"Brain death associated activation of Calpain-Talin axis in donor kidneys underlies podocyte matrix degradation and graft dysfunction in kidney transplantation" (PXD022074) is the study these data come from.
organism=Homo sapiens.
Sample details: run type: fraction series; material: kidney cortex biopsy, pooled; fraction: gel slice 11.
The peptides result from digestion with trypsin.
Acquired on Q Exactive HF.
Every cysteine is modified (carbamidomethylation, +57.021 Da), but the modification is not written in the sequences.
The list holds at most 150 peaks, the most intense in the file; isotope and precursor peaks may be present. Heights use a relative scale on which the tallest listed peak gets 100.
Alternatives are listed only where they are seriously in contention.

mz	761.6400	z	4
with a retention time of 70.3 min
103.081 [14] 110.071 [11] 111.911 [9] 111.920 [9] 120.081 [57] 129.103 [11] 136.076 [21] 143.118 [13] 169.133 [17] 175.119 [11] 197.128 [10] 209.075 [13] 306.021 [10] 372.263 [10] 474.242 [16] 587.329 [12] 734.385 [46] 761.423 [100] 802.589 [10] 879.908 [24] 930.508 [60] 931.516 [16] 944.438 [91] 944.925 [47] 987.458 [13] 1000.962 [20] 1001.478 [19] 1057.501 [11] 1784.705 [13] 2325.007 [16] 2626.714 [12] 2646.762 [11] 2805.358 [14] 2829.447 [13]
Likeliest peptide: DIESIRNFAADHFNQEILPVFLNANR
Estimated confidence: highly likely
PTMs: none | Error: -0.1 ppm | Protein: Aspartate--tRNA ligase, mitochondrial (DARS2, Q6PI48) | Organism: Homo sapiens
Peak labels: 110.071 (immonium H); 120.081 (immonium F); 169.133 (internal PV-CO); 175.119 (y1); 197.128 (internal PV); 474.242 (y4); 587.329 (y5); 734.385 (y6); 879.908 (b15 2+); 930.508 (y8); 931.516 (y8 M+1); 944.438 (b16 2+); 1000.962 (b17 2+); 1057.501 (b18 2+)